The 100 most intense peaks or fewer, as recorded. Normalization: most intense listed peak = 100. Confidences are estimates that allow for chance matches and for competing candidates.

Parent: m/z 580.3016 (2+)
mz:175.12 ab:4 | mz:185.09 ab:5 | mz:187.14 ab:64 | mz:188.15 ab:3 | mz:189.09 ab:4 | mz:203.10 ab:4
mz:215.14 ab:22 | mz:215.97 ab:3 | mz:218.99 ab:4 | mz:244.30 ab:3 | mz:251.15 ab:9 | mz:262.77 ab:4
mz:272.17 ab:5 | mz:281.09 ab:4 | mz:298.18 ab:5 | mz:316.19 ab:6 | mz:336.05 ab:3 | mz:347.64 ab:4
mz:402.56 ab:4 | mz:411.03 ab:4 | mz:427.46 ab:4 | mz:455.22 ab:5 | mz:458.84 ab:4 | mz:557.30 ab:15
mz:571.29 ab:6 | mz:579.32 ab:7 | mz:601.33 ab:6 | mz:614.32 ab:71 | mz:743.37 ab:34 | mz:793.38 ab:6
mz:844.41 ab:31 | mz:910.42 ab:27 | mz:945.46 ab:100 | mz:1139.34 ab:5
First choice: TLTTEGPSTPR
P(correct): 0.99
Other contenders: none
Modified residues: none; Mass error: +0.5 ppm; Intensity explained: 78%; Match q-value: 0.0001; Precursor neutral mass: 1158.589 Da; Cleavage: one end was not made by the enzyme
Peak labels: y1 175.12, int PS 185.09, a2 187.14, a2 M+1 188.15, int ST 189.09, int TT 203.10, b2 215.14, y2 272.17, b3-H2O 298.18, b3 316.19, y5 557.30, prec-H2O++ 571.29, y6 614.32, y7 743.37, y8 844.41, y9 945.46

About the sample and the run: Origin (species): Homo sapiens. Sample details: strain: LS174T; material: colon epithelial cell line. The protease used was trypsin. The instrument was Q Exactive. Note that fragments of known charge are reported as if singly charged.